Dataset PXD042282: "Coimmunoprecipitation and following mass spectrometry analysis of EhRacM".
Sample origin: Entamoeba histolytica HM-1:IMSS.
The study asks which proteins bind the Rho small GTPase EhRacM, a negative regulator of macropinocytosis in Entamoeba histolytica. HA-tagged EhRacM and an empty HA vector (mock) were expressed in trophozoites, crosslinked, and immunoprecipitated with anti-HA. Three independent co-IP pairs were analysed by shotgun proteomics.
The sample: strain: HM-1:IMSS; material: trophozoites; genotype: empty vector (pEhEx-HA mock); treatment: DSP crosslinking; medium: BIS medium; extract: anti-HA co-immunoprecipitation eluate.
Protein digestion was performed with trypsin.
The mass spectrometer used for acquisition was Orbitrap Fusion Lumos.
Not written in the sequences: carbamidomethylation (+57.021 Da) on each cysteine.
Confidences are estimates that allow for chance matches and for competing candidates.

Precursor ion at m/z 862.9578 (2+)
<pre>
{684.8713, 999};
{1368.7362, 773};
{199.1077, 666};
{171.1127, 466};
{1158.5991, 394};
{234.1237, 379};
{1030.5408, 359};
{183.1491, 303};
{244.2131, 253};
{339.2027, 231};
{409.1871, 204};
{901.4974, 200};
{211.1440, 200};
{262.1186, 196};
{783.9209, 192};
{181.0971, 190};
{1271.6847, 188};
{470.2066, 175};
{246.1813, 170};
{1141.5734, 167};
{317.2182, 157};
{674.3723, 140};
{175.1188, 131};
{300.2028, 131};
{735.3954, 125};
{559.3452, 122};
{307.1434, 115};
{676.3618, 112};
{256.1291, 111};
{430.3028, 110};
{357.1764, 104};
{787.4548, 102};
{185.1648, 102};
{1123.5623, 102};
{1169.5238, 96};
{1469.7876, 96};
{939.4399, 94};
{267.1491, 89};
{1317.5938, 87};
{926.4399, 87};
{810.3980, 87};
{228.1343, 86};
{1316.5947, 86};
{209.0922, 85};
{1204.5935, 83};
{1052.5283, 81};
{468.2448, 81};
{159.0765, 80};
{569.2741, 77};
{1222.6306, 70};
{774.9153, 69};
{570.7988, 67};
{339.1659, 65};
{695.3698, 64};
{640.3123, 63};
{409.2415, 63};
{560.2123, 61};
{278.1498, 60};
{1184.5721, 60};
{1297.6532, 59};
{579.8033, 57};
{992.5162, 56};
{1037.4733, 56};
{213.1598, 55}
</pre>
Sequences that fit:
1) SAPTPLQENLDELAVK	99%
Formula: C75H125N19O27 | Calculated mass: 1723.8992 Da | Precursor mass error: +1.1 ppm | Bonds covered: 13 of 15 | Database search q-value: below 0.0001 | Protein: Calcium-transporting ATPase (EHI_054830, C4M2K1) | Order not shown by the fragments: S1-A2, V15-K16
Fragment matches: {"159.0765": "b2", "171.1127": "AV internal", "181.0971": "PT-H2O internal", "183.1491": "PL-CO internal", "199.1077": "PT internal", "211.1440": "PL internal", "228.1343": "a3", "246.1813": "y2", "256.1291": "b3", "317.2182": "y3", "339.1659": "b4-H2O", "339.2027": "PLQ internal", "357.1764": "b4", "409.2415": "PTPL internal", "430.3028": "y4", "468.2448": "PLQE internal", "559.3452": "y5", "570.7988": "y10-H2O^2", "579.8033": "y10^2", "674.3723": "y6", "676.3618": "y12-NH3^2", "684.8713": "y12^2", "695.3698": "b7", "735.3954": "y13^2", "774.9153": "y14-H2O^2", "783.9209": "y14^2", "787.4548": "y7", "901.4974": "y8", "1030.5408": "y9", "1141.5734": "y10-NH3", "1158.5991": "y10", "1271.6847": "y11", "1368.7362": "y12", "1469.7876": "y13"}
Probably co-isolated: NFFFDQGTQAVYCK/2 at m/z 862.89, with b2 262.1186, y2 307.1434, b3 409.1871, y3 470.2066, y4 569.2741, y5 640.3123, y8 926.4399, y10 1169.5238, y11 1316.5947